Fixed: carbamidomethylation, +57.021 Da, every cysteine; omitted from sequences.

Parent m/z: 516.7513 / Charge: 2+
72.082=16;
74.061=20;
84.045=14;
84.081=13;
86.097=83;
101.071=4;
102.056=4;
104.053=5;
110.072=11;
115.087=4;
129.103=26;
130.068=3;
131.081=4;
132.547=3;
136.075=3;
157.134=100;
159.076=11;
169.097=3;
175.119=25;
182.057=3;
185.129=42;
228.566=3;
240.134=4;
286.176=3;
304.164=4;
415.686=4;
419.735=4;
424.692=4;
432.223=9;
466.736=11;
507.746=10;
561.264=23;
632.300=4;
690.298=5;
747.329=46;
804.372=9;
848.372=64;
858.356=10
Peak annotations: y1 175.119, y2 304.164, y3 432.223, y4 561.264, y5 690.298, y6 747.329, y7 848.372, y7++ 424.692, b2 185.129, b3 286.176, y7-H2O++ 415.686, a2 157.134, p-H2O++ 507.746, internal-TG-CO 131.081, internal-TG 159.076, immonium T 74.061, immonium E-H2O 84.045, immonium L/I 86.097, immonium Q 101.071, immonium E 102.056
Best match: ALTGEEQER (0.99)
Modifications: none
Elemental formula: C41H69N13O18
Matched intensity: 78%
Bond coverage: 7 of 8
Neutral mass: 1031.488 Da

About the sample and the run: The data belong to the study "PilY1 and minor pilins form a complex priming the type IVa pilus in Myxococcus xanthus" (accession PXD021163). Organism(s): Myxococcus xanthus DK 1622. The sample: strain: DK1622 derivative. Protease for the digest: trypsin. The mass spectrometer was Q Exactive.